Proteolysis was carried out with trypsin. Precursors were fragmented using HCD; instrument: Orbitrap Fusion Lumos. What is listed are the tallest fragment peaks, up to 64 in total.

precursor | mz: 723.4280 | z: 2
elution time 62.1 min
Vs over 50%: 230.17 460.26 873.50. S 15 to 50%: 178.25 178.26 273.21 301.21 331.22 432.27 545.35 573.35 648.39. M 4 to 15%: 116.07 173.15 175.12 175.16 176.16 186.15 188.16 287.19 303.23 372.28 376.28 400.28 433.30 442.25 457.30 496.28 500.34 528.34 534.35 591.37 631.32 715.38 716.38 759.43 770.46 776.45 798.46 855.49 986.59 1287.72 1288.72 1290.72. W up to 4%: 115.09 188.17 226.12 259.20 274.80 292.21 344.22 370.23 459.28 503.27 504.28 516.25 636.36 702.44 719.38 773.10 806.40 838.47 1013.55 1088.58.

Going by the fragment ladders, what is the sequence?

Precursor (2+) at m/z 723.4280: neutral mass 1444.841 Da.

y ladder from the C-terminus, baseline water + proton = 19.018:
y1 376.28: +357.26 = K(+229.16)
y2 433.30: +57.02 = G
y3 534.35: +101.05 = T
y4 591.37: +57.02 = G
y5 648.39: +57.02 = G
y6 776.45: +128.06 = Q
y7 873.50: +97.05 = P
y8 986.59: +113.09 = L/I
Interval from the last y ion to the full peptide (MH+): 459.26 = possibly E + T, or M + V, after taking off the terminal +229.16

In the b series, reading runs from the N-terminus and begins at a proton (1.007):
b1 331.22: +330.21 = T with the terminal +229.16
b2 460.26: +129.04 = E
b3 573.35: +113.09 = L/I
b5 798.46: +225.11 = possibly P + Q
b6 855.49: +57.03 = G
b8 1013.55: +158.06 = possibly A + S, or G + T
From the last b ion to the whole peptide (MH+ - H2O): 414.29 = possibly G + K(+229.16)

(tmt)-TELPQGGTGK(tmt), calculated mass 1444.829 Da, is the peptide that was matched. The steps do not tell L from I, so the letters chosen there are not shown by the ladders.

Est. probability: 99%
Peak identities:
- y1, 376.28
- y2, 433.30
- y3, 534.35
- y4, 591.37
- y5, 648.39
- y6, 776.45
- y7, 873.50
- y8, 986.59
- b1, 331.22
- b2, 460.26
- b3, 573.35
- b5, 798.46
- b6, 855.49
- b8, 1013.55
- y6-NH3, 759.43
- b2-H2O, 442.25
- b6-NH3, 838.47
- a1, 303.23
- a2, 432.27
- a3, 545.35
- a5, 770.46
- int(PQ), 226.12
- tag ion, 230.17